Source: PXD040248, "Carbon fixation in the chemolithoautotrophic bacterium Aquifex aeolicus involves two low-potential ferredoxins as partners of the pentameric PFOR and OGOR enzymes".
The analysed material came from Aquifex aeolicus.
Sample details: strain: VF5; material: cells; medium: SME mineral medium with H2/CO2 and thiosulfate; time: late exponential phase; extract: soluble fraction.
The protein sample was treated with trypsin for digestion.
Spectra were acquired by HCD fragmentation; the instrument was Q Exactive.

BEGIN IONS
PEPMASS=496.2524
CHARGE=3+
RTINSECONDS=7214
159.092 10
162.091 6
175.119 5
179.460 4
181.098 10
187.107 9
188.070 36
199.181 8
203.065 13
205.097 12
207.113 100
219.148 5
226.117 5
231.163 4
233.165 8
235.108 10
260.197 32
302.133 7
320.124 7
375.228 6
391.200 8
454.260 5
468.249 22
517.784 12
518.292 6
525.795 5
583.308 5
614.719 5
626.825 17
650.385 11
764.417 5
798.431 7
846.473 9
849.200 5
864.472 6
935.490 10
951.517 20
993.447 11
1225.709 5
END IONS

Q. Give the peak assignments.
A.
- y2, 260.197
- y3, 375.228
- y5, 650.385
- y7, 864.472
- y8, 951.517
- y9^2, 525.795
- y10^2, 583.308
- y11^2, 626.825
- b2, 235.108
- y7-H2O, 846.473
- a2, 207.113
- int VS, 187.107
- int SD, 203.065
- int SDV, 302.133
- int FKD, 391.200

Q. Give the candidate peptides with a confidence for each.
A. SFSDVSDVFKDIK
Estimated confidence: 0.99
Close rivals: n/a

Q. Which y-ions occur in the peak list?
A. y2, y3, y5, y7, y8, y9, y10 and y11.